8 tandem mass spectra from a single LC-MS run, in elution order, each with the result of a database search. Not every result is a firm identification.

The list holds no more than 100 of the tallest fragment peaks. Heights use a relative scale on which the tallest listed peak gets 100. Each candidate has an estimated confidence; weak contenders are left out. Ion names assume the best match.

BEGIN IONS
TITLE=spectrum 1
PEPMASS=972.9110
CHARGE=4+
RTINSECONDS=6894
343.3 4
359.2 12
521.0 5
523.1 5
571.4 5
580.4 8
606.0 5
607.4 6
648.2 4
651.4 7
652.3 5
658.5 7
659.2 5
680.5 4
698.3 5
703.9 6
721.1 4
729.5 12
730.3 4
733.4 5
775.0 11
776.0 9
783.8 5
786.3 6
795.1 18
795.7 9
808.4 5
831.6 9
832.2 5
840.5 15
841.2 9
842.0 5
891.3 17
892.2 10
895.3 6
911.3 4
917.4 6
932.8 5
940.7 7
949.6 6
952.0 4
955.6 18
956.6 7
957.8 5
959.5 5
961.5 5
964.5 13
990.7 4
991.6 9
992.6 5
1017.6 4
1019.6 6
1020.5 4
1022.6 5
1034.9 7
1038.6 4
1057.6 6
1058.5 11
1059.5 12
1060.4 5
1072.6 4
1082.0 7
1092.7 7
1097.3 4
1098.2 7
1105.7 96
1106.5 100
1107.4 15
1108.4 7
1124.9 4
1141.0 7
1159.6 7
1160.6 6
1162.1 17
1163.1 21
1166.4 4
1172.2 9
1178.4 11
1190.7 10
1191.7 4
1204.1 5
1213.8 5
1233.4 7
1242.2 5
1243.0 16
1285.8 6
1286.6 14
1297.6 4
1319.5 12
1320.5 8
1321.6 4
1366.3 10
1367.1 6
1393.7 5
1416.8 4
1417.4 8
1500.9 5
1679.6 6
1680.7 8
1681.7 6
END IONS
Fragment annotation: 343.3 b1 | 359.2 y3 | 607.4 b3 | 808.4 b6 | 840.5 b13++ | 891.3 y7 | 892.2 y7 isotope | 895.3 b7 | 1058.5 b8 | 1105.7 y20++ | 1159.6 b9 | 1160.6 b9 isotope | 1162.1 y21++ | 1319.5 b10 | 1320.5 b10 isotope | 1393.7 y11
Best candidate: [TMT6plex]-IYTGGSSYTC[Carbamidomethyl]SC[Carbamidomethyl]LPGFSGDGQAC[Carbamidomethyl]QDVDEC[Carbamidomethyl]QPSR (prob. 99%)
Theoretical neutral mass: 3887.6334 Da
Measured neutral mass: 3887.615 Da

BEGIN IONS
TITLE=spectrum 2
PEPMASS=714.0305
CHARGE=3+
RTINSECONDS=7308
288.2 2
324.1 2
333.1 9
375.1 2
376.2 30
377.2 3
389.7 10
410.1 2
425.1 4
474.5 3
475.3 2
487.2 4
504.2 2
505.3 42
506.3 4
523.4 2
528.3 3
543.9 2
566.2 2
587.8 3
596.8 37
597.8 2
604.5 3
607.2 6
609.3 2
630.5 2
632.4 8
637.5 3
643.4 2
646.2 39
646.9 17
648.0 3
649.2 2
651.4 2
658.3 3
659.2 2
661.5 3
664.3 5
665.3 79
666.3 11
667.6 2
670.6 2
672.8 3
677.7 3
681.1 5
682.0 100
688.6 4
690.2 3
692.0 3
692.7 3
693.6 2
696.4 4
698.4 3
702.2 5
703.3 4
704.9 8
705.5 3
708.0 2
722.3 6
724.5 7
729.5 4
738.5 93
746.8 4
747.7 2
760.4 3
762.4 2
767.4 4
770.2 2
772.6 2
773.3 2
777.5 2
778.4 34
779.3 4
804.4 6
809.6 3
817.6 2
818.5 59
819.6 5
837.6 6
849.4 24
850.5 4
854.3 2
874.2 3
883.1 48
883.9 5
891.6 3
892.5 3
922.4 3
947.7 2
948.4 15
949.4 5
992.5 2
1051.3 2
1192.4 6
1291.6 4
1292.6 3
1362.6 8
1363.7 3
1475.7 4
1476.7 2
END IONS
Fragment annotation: 333.1 y3++ | 376.2 y1 | 389.7 y4++ | 487.2 y2-H2O | 505.3 y2 | 506.3 y2 isotope | 596.8 b10++ or y8++ | 607.2 b5 | 646.2 b11++ | 661.5 y9++ | 665.3 y3 | 666.3 y3 isotope | 682.0 b12++ | 722.3 b6 | 738.5 b13++ | 760.4 y4-H2O | 767.4 y11++ | 778.4 y4 | 779.3 y4 isotope | 818.5 b14++ | 849.4 y5 | 850.5 y5 isotope | 883.1 b15++ | 948.4 y6 | 949.4 y6 isotope | 1192.4 b10 | 1291.6 b11 | 1292.6 b11 isotope | 1362.6 b12 | 1363.7 b12 isotope | 1475.7 b13 | 1476.7 b13 isotope
Best candidate: C[Carbamidomethyl]HPLVDPEPFVALC[Carbamidomethyl]EK[TMT6plex] (prob. 99%)
Theoretical neutral mass: 2139.0696 Da
Measured neutral mass: 2139.070 Da

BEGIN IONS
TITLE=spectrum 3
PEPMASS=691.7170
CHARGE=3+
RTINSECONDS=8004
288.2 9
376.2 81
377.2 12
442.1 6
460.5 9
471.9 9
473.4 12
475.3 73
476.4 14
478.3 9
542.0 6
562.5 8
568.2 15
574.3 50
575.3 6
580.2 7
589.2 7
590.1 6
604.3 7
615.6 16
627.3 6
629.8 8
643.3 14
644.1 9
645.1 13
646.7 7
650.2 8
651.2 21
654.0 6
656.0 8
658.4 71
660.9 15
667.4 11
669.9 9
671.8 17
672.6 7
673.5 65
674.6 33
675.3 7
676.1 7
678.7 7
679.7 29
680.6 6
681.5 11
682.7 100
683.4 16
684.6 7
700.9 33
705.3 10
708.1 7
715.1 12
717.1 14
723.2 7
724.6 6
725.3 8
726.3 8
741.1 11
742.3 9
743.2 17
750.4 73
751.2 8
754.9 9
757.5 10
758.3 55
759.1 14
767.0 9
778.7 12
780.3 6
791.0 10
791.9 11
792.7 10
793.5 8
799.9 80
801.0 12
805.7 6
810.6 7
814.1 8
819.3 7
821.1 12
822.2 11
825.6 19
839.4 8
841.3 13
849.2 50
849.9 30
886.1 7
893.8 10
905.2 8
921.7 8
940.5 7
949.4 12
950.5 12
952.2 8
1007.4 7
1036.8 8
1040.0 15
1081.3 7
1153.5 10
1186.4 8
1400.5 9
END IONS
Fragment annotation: 376.2 y1 | 377.2 y1 isotope | 475.3 y2 | 476.4 y2 isotope | 574.3 y3 | 575.3 y3 isotope | 627.3 b5-H2O | 645.1 b5 | 651.2 b11++ | 658.4 y10++ | 673.5 y4 | 674.6 y4 isotope | 700.9 b12++ | 715.1 y11++ | 750.4 b13++ | 758.3 b6 | 759.1 b6 isotope | 791.0 b14-H2O++ | 799.9 b14++ | 849.2 b15++ | 1400.5 b12
Best candidate: NELC[Carbamidomethyl]QLPPEGYVVVVK[TMT6plex] (prob. 99%)
Theoretical neutral mass: 2072.1179 Da
Measured neutral mass: 2072.129 Da

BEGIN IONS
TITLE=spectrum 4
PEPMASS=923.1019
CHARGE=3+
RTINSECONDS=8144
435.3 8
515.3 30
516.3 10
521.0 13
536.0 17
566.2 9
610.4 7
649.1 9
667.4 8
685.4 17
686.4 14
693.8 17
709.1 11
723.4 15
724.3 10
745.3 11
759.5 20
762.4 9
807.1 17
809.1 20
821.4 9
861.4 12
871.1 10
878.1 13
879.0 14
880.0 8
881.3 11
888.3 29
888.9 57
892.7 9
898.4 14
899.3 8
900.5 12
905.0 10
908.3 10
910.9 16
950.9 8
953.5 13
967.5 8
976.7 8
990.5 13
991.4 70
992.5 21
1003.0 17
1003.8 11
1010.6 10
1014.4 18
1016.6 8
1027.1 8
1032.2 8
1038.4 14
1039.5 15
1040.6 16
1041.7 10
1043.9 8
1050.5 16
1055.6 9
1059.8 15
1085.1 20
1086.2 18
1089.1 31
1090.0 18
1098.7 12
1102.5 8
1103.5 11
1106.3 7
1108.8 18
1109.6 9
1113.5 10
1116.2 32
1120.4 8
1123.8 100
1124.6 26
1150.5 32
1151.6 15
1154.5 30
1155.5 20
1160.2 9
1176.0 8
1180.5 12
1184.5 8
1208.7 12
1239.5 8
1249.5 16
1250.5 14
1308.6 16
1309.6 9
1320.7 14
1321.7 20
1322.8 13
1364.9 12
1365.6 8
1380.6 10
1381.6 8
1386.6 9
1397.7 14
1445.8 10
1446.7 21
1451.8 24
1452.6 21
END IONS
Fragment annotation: 435.3 y3 | 693.8 y11++ or y17+++ | 759.5 b11++ | 762.4 y6 | 807.1 y13++ | 809.1 b12++ | 861.4 y7 | 953.5 b14++ | 990.5 y8 | 991.4 b7 | 992.5 b7 isotope | 1003.0 b15++ | 1116.2 b17++ | 1150.5 y9 | 1151.6 y9 isotope | 1154.5 b8 | 1155.5 b8 isotope | 1184.5 y19++ | 1249.5 y10 | 1250.5 y10 isotope | 1380.6 b10 | 1381.6 b10 isotope | 1386.6 y11
Best candidate: [TMT6plex]-AVQC[Carbamidomethyl]TSDYPEHVC[Carbamidomethyl]EVLLTMER as its M+1 isotope (prob. 75%); [TMT6plex]-AVQ[Deamidated]C[Carbamidomethyl]TSDYPEHVC[Carbamidomethyl]EVLLTMER (prob. 5%); another sequence or form (prob. 20%)
A deamidated peptide is hard to tell from a heavier isotope of the unmodified one.
Measured neutral mass: 2766.284 Da (M+1 peak)

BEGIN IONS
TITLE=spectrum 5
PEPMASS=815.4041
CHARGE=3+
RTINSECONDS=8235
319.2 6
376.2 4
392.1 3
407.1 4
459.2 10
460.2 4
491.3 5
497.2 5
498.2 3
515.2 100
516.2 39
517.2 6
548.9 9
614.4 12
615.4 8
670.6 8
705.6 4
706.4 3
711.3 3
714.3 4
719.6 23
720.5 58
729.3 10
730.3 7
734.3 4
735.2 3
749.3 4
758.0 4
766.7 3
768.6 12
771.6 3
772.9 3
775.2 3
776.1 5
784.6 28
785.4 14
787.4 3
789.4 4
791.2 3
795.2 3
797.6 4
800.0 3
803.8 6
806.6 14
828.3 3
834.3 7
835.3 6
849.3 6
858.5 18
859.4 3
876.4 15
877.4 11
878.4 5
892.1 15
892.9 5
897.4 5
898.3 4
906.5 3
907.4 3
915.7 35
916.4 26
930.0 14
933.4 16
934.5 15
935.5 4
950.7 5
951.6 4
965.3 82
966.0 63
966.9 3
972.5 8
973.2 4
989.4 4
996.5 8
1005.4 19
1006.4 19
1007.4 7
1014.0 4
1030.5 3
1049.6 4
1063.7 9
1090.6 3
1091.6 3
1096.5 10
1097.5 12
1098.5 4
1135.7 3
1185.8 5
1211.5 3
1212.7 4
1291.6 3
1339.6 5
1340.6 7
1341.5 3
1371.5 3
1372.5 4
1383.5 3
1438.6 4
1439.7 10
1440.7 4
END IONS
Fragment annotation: 319.2 y3 | 459.2 b2 | 460.2 b2 isotope | 497.2 y5-H2O | 515.2 y5 | 516.2 y5 isotope | 548.9 b7++ | 614.4 y6 | 720.5 b10++ | 729.3 y7 | 834.3 b5 | 858.5 b12++ or y8-H2O | 876.4 y8 | 915.7 b13++ | 933.4 b6 | 965.3 b14++ | 1005.4 y9 | 1063.7 b16++ | 1096.5 b7 | 1211.5 b8 | 1340.6 b9 | 1341.5 b9 isotope | 1439.7 b10 | 1440.7 b10 isotope
Best candidate: [TMT6plex]-TQPYDVYDQ[Deamidated]VEFDVPVGSR (prob. 75%); [TMT6plex]-TQPYDVYDQVEFDVPVGSR as its M+1 isotope (prob. 5%); another sequence or form (prob. 20%)
Measured neutral mass: 2443.190 Da

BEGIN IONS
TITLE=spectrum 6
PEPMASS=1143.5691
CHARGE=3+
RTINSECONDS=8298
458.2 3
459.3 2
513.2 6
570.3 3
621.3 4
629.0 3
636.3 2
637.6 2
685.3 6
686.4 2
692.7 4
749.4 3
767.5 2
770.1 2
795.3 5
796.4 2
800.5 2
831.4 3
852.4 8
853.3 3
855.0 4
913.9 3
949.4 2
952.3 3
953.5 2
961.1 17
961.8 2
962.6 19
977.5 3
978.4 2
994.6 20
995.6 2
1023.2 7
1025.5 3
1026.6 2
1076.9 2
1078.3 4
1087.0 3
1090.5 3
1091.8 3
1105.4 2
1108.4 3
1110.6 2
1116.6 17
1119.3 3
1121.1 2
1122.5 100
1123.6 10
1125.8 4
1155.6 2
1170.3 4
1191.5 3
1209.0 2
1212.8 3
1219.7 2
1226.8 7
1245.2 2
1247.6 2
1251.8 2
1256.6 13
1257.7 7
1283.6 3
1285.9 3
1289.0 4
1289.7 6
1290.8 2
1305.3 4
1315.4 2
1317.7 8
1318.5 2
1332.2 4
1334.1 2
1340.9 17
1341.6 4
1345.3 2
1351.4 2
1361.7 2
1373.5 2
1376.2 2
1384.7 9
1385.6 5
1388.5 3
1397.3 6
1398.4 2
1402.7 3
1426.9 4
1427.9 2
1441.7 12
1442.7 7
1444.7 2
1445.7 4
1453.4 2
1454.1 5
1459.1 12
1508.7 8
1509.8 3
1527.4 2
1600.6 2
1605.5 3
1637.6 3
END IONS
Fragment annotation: 513.2 b3 | 570.3 b4 | 636.3 y3 | 749.4 y4 | 795.3 b6 | 796.4 b6 isotope | 852.4 b7 | 853.3 b7 isotope | 855.0 b16++ | 949.4 b8 | 961.1 b18++ | 977.5 y6 | 978.4 y6 isotope | 994.6 y15++ | 1025.5 b19++ | 1087.0 y17++ | 1219.7 y8 | 1256.6 b11 | 1257.7 b11 isotope | 1317.7 y22++ | 1340.9 b24++ | 1384.7 b12 | 1385.6 b12 isotope | 1397.3 b25++ | 1441.7 b13 | 1442.7 b13 isotope | 1459.1 y25++ | 1508.7 y10 | 1509.8 y10 isotope
Best candidate: [TMT6plex]-GPEGPQGPP[Oxidation]GHQGPP[Oxidation]GPDEC[Carbamidomethyl]EILDIIM[Oxidation]K[TMT6plex] (prob. 70%); another sequence or form (prob. 30%)
Measured neutral mass: 3427.685 Da

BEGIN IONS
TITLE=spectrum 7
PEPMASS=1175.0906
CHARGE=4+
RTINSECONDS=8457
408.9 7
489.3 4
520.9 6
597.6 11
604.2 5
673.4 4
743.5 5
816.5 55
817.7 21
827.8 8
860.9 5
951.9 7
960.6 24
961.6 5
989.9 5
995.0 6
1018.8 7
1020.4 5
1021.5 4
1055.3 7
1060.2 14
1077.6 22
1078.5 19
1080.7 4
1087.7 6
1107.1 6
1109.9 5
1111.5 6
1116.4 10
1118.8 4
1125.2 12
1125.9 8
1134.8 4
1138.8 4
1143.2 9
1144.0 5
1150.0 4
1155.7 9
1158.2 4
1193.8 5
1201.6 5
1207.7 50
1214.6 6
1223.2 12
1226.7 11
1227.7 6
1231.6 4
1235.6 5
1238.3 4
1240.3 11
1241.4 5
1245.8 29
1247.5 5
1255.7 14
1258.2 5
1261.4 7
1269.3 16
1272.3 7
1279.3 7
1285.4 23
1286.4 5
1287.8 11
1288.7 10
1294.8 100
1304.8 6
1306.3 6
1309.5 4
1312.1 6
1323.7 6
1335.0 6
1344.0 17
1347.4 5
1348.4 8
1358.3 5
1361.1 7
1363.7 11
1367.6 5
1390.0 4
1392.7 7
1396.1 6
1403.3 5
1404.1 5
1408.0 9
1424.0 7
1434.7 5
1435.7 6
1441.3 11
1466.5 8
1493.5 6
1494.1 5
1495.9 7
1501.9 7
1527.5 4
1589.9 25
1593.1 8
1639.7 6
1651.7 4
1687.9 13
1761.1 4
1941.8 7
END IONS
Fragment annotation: 489.3 y2 | 597.6 b8++ | 816.5 y5 | 960.6 b15++ | 1020.4 y7 | 1021.5 y7 isotope | 1060.2 b28+++ | 1077.6 y8 | 1125.9 b30+++ | 1207.7 b32+++ | 1226.7 b33+++ | 1245.8 b34+++ | 1287.8 b22++ | 1294.8 b35+++ | 1323.7 y10 | 1501.9 y12-H2O | 1589.9 b28++ | 1687.9 b30++
Best candidate: [TMT6plex]-HRIELTVDGNQVEAQSPNPASTSADTN[Deamidated]DPVFVGGFPDDLK[TMT6plex] (prob. 55%); [TMT6plex]-HRIELTVDGNQVEAQSPN[Deamidated]PASTSADTNDPVFVGGFPDDLK[TMT6plex] (prob. 25%); [TMT6plex]-HRIELTVDGNQVEAQ[Deamidated]SPNPASTSADTNDPVFVGGFPDDLK[TMT6plex] (prob. 5%); another sequence or form (prob. 15%)
The fragments leave the site open.
Measured neutral mass: 4696.333 Da

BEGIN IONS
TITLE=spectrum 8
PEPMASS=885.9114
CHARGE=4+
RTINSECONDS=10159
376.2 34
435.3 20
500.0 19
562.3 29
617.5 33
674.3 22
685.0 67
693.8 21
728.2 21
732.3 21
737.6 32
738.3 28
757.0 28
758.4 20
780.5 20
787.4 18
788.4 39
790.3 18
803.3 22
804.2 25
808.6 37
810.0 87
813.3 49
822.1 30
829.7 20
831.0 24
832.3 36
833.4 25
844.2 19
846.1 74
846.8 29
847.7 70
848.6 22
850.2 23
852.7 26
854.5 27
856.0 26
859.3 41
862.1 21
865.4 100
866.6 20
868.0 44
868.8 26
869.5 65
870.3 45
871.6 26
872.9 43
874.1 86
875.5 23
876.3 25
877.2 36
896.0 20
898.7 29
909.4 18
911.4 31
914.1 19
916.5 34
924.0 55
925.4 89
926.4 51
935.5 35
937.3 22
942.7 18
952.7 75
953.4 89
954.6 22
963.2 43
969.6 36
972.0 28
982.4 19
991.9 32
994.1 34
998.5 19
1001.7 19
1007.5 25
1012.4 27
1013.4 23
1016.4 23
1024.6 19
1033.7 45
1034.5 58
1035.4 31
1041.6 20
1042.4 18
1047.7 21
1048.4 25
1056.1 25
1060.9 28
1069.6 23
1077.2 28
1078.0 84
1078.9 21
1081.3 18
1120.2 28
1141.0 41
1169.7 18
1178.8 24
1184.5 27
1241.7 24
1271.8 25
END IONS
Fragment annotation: 803.3 b6 | 869.5 y8 | 870.3 y8 isotope | 924.0 y16++ | 925.4 b16++ | 952.7 y17++ | 998.5 y9 | 1178.8 b20++ | 1184.5 y10 | 1271.8 b21++
Best candidate: [TMT6plex]-AESGTQGYESFSYGGVDPYMWEPQELGAVR as its M+1 isotope (prob. 85%); another sequence or form (prob. 15%)
Theoretical neutral mass: 3538.6190 Da
Measured neutral mass: 3539.616 Da (M+1 peak)

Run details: Organism of origin: Homo sapiens. The proteins had been digested by trypsin. Recorded with CID fragmentation (instrument: Orbitrap Fusion). Fragment tolerance: 0.5 m/z.